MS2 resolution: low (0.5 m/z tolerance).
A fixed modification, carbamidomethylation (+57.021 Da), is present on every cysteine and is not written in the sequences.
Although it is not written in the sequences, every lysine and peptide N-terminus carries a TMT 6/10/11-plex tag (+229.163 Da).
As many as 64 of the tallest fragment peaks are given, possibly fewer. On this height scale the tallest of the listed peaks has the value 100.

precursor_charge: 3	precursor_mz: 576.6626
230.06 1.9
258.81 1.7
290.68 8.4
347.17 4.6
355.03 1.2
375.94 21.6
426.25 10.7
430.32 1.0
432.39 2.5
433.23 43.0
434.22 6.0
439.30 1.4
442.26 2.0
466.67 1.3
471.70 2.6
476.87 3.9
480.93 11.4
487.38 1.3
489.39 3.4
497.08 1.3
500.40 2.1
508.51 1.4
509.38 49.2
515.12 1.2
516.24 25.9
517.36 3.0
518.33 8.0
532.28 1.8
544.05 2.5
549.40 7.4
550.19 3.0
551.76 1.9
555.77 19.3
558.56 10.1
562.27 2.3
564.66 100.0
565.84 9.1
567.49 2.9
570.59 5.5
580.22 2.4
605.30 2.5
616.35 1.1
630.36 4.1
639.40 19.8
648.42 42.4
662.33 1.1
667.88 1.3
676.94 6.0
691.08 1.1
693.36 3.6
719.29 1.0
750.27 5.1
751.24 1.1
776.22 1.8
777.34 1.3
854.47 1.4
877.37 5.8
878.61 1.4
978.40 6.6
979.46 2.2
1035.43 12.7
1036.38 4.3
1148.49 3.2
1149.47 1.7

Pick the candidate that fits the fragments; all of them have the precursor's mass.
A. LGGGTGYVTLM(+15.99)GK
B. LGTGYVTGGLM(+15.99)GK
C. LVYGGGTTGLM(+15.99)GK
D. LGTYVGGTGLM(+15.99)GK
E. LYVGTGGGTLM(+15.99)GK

Answer C: LVYGGGTTGLM(+15.99)GK. Ion matches (b and y): 8 for A, 11 for B, 19 for C, 12 for D and 13 for E.

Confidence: 99%
Explained peaks:
- 509.38: b9-H2O++
- 433.23: y2
- 648.42: b11++
- 375.94: y5++
- 639.40: b11-H2O++
- 1035.43: b9
- 480.93: b8-H2O++
- 426.25: y6++
- 290.68: y3++
- 518.33: b9++
- 978.40: b8
- 676.94: b12++
- 434.22: y2 13C
- 877.37: b7
- 570.59: precursor-H2O+++
- 750.27: y5
- 347.17: y4++
- 1036.38: b9 13C
- 476.87: y7++
- 1148.49: b10
- 605.30: b3
- 580.22: y3
- 979.46: b8 13C
- 1149.47: b10 13C
- 751.24: y5 13C